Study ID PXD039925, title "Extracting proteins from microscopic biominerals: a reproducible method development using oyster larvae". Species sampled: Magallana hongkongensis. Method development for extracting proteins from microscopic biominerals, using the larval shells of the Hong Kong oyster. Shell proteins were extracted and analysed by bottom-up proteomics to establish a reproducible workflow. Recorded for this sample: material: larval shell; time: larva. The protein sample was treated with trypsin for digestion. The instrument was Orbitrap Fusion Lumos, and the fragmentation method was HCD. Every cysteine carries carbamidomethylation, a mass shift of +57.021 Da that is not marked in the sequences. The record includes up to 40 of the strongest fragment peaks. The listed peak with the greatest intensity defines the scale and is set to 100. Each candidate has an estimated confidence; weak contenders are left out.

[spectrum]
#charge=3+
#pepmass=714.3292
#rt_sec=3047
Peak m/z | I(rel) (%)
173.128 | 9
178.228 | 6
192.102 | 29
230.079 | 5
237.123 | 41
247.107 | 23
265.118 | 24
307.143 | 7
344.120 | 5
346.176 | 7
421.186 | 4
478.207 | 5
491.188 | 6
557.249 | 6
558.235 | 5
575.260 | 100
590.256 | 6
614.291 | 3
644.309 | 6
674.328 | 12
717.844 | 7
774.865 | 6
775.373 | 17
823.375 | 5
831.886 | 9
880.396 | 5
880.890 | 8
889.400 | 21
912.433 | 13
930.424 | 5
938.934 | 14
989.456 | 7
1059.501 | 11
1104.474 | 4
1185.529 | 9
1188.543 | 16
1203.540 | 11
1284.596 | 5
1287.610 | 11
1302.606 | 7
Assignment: YTVDNNFVEFHTVPGNCK, probability 99%
Chemical formula: C95H137N25O30S | Monoisotopic mass: 2139.9684 Da | Mass error: -1.2 ppm | Intensity explained: 80% | Residues whose order the peaks leave open: C17-K18
Fragment ions: int DN = 230.079; a2 = 237.123; b2-H2O = 247.107; b2 = 265.118; y2 = 307.143; int DNN = 344.120; b3-H2O = 346.176; y3 = 421.186; y4 = 478.207; int DNNF = 491.188; y5-NH3 = 558.235; y5 = 575.260; y11++ = 644.309; y6 = 674.328; y12++ = 717.844; y13++ = 774.865; y7 = 775.373; y14++ = 831.886; y15-H2O++ = 880.396; y15-NH3++ = 880.890; y15++ = 889.400; y8 = 912.433; y16-NH3++ = 930.424; y16++ = 938.934; y17++ = 989.456; y9 = 1059.501; y10 = 1188.543; y11 = 1287.610